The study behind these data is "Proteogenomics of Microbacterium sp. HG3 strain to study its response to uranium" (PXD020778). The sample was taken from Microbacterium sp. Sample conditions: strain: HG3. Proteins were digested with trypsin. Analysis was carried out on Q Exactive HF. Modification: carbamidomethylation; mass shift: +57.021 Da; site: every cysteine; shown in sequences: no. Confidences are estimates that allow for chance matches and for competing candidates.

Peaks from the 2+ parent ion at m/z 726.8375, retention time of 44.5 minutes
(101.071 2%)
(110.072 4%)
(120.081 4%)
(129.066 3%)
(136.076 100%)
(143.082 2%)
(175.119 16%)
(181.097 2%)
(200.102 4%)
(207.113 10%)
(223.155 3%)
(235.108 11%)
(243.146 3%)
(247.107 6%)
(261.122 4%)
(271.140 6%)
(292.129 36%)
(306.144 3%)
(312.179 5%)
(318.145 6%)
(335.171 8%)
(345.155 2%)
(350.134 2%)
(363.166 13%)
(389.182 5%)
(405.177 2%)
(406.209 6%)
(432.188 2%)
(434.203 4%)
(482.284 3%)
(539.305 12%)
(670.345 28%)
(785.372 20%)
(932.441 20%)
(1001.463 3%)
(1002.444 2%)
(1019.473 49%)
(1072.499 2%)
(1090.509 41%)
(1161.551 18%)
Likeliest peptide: GAYAASFDMGGLHR (very strong, 99%)
PTMs: none | Calculated monoisotopic mass: 1451.6616 Da | Error: -0.8 ppm | Matched intensity: 91% | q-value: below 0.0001
Peaks accounted for: 101.071 -> a2, 110.072 -> imm H, 120.081 -> imm F, 129.066 -> b2, 136.076 -> imm Y, 143.082 -> internal AA, 175.119 -> y1, 207.113 -> internal AY-28, 235.108 -> internal AY, 292.129 -> b3, 306.144 -> internal AYA, 312.179 -> y2, 335.171 -> a4, 345.155 -> b4-18, 350.134 -> internal SFD, 363.166 -> b4, 406.209 -> a5, 434.203 -> b5, 482.284 -> y4, 539.305 -> y5, 670.345 -> y6, 785.372 -> y7, 932.441 -> y8, 1001.463 -> y9-18, 1002.444 -> y9-17, 1019.473 -> y9, 1072.499 -> y10-18, 1090.509 -> y10, 1161.551 -> y11